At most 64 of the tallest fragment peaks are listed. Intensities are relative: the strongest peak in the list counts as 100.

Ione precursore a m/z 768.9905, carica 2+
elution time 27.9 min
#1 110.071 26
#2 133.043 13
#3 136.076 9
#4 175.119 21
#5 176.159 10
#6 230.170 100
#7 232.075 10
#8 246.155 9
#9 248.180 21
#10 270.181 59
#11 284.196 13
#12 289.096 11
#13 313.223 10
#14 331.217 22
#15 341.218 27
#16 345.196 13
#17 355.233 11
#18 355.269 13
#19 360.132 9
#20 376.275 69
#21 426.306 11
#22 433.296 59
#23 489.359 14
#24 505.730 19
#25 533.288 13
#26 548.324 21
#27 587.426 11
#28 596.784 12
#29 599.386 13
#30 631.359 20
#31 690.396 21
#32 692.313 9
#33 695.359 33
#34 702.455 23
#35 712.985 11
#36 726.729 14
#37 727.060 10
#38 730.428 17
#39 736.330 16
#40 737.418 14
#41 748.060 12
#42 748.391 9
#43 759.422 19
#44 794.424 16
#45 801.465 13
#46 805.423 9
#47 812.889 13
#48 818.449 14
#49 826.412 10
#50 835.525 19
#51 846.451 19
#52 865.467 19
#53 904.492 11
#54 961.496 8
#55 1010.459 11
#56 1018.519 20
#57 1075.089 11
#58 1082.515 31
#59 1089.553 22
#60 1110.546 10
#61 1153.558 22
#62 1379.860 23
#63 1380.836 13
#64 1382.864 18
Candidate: [TMT6plex]-K[TMT6plex]DFQAIK[TMT6plex]
Probability: 0.90
Molecular formula: C63[13C]12H124N13[15N]3O17
Theoretical neutral mass: 1535.9644 Da
Explained intensity: 19%
Bond coverage: 4 of 6
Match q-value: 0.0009
Precursor neutral mass: 1535.966 Da
Residues the ladder does not order: F3-A5
Ion assignments: 230.170 (tag ion), 376.275 (y(1)), 702.455 (b(2)), 835.525 (y(5)), 489.359 (y(2)), 587.426 (b(1))

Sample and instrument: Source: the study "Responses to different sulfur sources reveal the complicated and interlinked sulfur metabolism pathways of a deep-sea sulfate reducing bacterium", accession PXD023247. Taxonomy: Oceanidesulfovibrio marinus. Sample details: run type: fraction series; strain: CS1; material: cells. Enzymatic digestion was performed using trypsin. Instrument used: Q Exactive Plus. Fragmentation used: HCD.